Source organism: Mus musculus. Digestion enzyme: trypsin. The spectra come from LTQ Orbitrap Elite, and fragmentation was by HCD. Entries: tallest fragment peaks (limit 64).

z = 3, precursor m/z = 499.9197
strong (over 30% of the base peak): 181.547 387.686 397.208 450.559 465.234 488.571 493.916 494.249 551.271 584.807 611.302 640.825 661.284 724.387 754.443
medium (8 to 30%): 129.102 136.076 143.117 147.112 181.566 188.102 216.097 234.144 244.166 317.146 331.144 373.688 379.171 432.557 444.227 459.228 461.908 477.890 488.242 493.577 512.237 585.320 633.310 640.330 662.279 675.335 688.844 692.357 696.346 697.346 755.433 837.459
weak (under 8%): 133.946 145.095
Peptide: NTNHGHILVDYSK 0.99
Modified residues: none
Molecular formula: C65H100N20O21
Theoretical neutral mass: 1496.7372 Da
Share of listed intensity explained: 55%
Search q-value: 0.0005
Residues whose order the peaks leave open: H4-H6
Explained peaks:
494.25,prec-NH3³⁺
724.39,y6
611.30,y5
493.92,prec-H2O³⁺
661.28,b6
397.21,y3
551.27,b10²⁺
584.81,y10²⁺
387.69,b7²⁺
129.10,y1-H2O
331.14,b6²⁺
512.24,y4
216.10,b2
444.23,b8²⁺
188.10,a2
837.46,y7
147.11,y1
633.31,y11-NH3²⁺
136.08,imm Y
692.36,y12²⁺
461.91,y12³⁺
379.17,b7-NH3²⁺
234.14,y2